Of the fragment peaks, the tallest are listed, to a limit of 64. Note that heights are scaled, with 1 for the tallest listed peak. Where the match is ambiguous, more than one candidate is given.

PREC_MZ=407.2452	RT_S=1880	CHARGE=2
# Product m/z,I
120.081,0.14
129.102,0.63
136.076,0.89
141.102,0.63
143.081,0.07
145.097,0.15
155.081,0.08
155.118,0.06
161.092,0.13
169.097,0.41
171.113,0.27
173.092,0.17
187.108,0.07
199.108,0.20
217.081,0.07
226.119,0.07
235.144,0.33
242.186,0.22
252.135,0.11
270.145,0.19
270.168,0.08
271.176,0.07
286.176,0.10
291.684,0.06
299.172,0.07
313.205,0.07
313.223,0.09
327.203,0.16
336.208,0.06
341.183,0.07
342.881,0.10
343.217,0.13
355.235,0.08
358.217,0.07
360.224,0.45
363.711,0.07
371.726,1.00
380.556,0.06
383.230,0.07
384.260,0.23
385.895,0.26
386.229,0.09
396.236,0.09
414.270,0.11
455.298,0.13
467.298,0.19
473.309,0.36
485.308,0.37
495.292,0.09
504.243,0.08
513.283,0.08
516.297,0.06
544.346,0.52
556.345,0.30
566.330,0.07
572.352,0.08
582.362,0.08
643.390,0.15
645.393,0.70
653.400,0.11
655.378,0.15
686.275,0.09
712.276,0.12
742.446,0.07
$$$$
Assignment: APTAIKAAA
Estimated confidence: 99%
Runners-up: none in contention
Backbone bonds with an ion: 7 of 8
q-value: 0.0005
Source protein: Coatomer subunit beta (COPB1, P53618)
Location: 274-282
Measured neutral mass: 812.476 Da
Identified fragments: {"161.092": "y2", "360.224": "y4", "473.309": "y5", "544.346": "y6", "645.393": "y7", "742.446": "y8", "371.726": "y8(2+)", "169.097": "b2", "270.145": "b3", "341.183": "b4", "582.362": "b6", "291.684": "b6(2+)", "653.400": "b7", "327.203": "b7(2+)", "143.081": "y2-18", "252.135": "b3-18", "141.102": "a2", "145.097": "int TA-28", "155.081": "int TA-18", "171.113": "int PT-28", "173.092": "int TA", "199.108": "int PT", "242.186": "int IK", "271.176": "int KAA", "286.176": "int TAI", "313.223": "int AIK", "383.230": "int PTAI", "384.260": "int AIKA", "414.270": "int TAIK"}

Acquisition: organism=Homo sapiens. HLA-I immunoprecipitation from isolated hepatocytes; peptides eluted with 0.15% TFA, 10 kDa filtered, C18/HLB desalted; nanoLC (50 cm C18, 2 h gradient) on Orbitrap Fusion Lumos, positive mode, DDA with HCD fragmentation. The sample: extract: HLA-I bound peptides (immunoprecipitation). Prep note: protease digestion skipped. These are HCD spectra acquired on Orbitrap Fusion Lumos.